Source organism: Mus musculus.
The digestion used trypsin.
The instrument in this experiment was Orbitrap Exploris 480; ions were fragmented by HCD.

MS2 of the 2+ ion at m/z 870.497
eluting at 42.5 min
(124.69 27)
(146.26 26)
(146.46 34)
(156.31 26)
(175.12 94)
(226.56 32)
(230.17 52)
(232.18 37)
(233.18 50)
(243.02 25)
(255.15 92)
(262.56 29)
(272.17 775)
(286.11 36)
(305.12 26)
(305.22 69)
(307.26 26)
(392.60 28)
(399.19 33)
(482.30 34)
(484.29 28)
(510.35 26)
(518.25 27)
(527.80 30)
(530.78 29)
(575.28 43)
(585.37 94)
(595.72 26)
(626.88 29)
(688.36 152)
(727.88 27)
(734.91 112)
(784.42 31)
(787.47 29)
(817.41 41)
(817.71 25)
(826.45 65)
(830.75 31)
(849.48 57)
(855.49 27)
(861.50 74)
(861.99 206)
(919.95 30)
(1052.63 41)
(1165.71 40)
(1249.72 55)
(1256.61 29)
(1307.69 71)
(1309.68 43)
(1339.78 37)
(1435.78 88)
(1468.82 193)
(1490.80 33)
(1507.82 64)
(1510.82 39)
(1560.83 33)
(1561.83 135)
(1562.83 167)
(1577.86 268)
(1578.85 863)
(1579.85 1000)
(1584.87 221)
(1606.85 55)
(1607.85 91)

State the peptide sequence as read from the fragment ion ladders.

Neutral precursor mass: 1738.979 Da, from m/z 870.497 at charge 2+.

y series, C-terminal residue first, counted from water plus a proton (19.018):
y1 175.12: +156.10 = R
y2 272.17: +97.05 = P
y? 575.28: +303.11 = a gap, not read here
y? 688.36: +113.08 = L/I
y? 817.41: +129.05 = E
y? 1249.72: +432.31 = K(+304.21)
MH+ - last y ion: 490.27 = a gap consistent with W, or A + D, or E + G, after taking off the terminal +304.21

Here is the b series, read from the N-terminus and starting from a proton (1.007):
b? 1052.63: +1051.62 = a gap, not read here
b? 1165.71: +113.08 = L/I
b? 1339.78: +174.07 = a gap consistent with S + S
b? 1468.82: +129.04 = E
Beyond the last b ion, up to the whole peptide (MH+, less water): 253.16 = a gap consistent with P + R

What the steps support is (490.27 Da)K(tmtpro)EL(174.07 Da)EPR; they leave the rest open. I and L are not distinguished.

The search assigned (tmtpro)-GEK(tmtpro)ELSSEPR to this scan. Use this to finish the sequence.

(tmtpro)-GE accounts for the 490.27 gap (calc. 490.271).
SS accounts for the 174.07 gap (calc. 174.064).
Whole peptide: calculated 1738.971 Da, measured 1738.979.

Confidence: 99%
Assigned peaks: 175.12 (y1), 255.15 (y2-NH3), 272.17 (y2), 305.22 (intact tag), 575.28 (y5), 688.36 (y6), 734.91 (b8++), 817.41 (y7), 861.50 (precursor-H2O++), 861.99 (precursor-NH3++), 1052.63 (b4), 1165.71 (b5), 1249.72 (y8), 1339.78 (b7), 1468.82 (b8)